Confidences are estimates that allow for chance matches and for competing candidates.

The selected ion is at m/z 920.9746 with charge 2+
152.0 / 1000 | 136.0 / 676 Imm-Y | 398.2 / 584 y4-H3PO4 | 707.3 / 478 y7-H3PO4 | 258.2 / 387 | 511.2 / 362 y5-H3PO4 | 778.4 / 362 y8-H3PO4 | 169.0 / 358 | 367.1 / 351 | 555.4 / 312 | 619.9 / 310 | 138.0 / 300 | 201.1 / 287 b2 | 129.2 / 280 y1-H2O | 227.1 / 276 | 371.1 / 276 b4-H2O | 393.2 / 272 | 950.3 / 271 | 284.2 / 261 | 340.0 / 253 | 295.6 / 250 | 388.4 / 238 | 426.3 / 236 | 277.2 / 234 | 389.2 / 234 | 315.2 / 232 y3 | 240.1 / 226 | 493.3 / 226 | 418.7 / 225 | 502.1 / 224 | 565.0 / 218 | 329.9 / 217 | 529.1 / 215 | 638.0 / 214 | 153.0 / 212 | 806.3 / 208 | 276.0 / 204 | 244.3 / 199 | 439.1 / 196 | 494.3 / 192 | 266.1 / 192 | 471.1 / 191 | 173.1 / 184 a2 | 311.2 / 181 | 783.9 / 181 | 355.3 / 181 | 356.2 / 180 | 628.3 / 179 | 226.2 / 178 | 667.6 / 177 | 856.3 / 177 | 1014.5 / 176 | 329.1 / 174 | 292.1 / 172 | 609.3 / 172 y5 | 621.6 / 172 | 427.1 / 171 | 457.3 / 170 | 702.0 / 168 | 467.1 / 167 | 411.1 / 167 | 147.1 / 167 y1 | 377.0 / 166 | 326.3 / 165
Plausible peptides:
#1 ISSTLYQATAPVLT[Phospho]PAK: very high, 98%
Mods: phosphorylation on T14; Elemental formula: C80H134N19O28P; Calculated monoisotopic mass: 1839.9383 Da; Precursor mass error: -2.0 ppm; Intensity explained: 25%; Organism: Mus musculus; Neutral mass: 1839.935 Da

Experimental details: Origin (species): Mus musculus. Sample details: material: endothelial cells; extract: phosphopeptide enrichment, Fe-NTA. MS/MS acquired on Orbitrap Fusion Lumos. Fragments were measured at unit resolution, so match them within 0.5 m/z.